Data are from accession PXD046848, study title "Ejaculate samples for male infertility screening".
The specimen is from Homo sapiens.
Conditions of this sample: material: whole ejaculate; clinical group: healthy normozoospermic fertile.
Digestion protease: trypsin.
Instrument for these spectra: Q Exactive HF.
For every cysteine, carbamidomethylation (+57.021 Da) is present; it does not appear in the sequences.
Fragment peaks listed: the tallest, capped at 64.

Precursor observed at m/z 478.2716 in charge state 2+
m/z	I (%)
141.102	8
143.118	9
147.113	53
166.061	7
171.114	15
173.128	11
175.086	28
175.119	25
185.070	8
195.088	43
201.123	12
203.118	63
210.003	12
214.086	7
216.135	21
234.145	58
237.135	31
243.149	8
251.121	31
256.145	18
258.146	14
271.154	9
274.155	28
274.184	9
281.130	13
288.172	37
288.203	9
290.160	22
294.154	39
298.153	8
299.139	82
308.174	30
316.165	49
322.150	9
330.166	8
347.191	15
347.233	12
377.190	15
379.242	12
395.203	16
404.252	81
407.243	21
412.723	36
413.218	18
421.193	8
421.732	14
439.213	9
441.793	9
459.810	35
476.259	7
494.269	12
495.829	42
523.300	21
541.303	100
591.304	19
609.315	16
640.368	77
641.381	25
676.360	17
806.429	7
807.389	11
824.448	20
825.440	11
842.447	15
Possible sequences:
1) LW[Oxidation]VHGLSK - good, 90%
PTMs: oxidation on W2
Precursor error: -0.1 ppm
Bond coverage: 7 of 7
Measured neutral mass: 954.529 Da
Order not shown by the fragments: none
Assignments: 143.118 (int(GL-CO)) | 147.113 (y1) | 171.114 (int(GL)) | 173.128 (int(LS-CO)) | 195.088 (int(HG)) | 201.123 (int(LS)) | 216.135 (y2-H2O) | 234.145 (y2) | 237.135 (int(VH)) | 258.146 (int(GLS)) | 271.154 (y5++) | 288.172 (a2) | 294.154 (int(VHG)) | 298.153 (b2-H2O) | 308.174 (int(HGL)) | 316.165 (b2) | 347.233 (y3) | 395.203 (int(HGLS)) | 404.252 (y4) | 407.243 (int(VHGL)) | 412.723 (y7-H2O++) | 413.218 (y7-NH3++) | 421.732 (y7++) | 523.300 (y5-H2O) | 541.303 (y5) | 591.304 (b5-H2O) | 609.315 (b5) | 640.368 (y6) | 824.448 (y7-H2O) | 825.440 (y7-NH3) | 842.447 (y7)